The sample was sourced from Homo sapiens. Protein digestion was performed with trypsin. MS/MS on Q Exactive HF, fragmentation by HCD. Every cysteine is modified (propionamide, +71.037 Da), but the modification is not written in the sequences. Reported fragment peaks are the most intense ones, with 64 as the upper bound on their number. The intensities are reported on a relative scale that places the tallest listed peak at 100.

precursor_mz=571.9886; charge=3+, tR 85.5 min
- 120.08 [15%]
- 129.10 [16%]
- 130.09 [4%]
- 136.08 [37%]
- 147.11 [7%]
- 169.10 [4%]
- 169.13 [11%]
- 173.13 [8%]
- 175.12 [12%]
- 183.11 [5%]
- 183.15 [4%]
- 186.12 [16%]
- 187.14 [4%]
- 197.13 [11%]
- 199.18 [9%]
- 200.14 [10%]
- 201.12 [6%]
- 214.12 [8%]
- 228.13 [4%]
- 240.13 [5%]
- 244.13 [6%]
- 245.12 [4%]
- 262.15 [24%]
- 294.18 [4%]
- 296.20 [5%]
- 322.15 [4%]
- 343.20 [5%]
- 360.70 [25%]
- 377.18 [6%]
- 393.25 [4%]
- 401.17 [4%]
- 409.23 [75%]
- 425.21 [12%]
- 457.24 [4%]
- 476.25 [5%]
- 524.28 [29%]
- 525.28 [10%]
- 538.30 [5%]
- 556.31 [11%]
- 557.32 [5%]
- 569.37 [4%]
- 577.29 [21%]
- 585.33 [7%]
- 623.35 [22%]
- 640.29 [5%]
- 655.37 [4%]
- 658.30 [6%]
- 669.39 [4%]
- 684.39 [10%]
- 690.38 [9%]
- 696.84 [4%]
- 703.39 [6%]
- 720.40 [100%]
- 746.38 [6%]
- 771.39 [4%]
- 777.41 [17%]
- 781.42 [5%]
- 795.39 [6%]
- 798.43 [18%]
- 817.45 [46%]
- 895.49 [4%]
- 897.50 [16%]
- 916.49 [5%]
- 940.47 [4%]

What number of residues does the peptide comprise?
15 amino acid residues.

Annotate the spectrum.
y1 +R (175.12), y2 +S (262.15), y3 +Y (425.21), y4 +V (524.28), y5 +V (623.35), y6 +P (720.40), y6++ (360.70), y7 +P (817.45), y7++ (409.23), b2 +NV (214.12), b4 +DK (457.24), b5 +V (556.31), b6 +L (669.39), b7 +E (798.43), b8 +V (897.50), y2-NH3 (245.12), b5-H2O (538.30), a2 (186.12), int(VP-CO) (169.13), int(VP) (197.13), int(DK) (244.13), int(VPP) (294.18), int(PVV) (296.20), int(VDK) (343.20), int(VPPV) (393.25), imm Y (136.08)

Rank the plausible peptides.
NVDKVLEVPPVVYSR (99%)

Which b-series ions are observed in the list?
b2, b4, b5, b6, b7 and b8.

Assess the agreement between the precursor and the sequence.
The theoretical m/z is 571.9893, which gives an error of -1.3 ppm.

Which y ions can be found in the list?
y1, y2, y3, y4, y5, y6 and y7.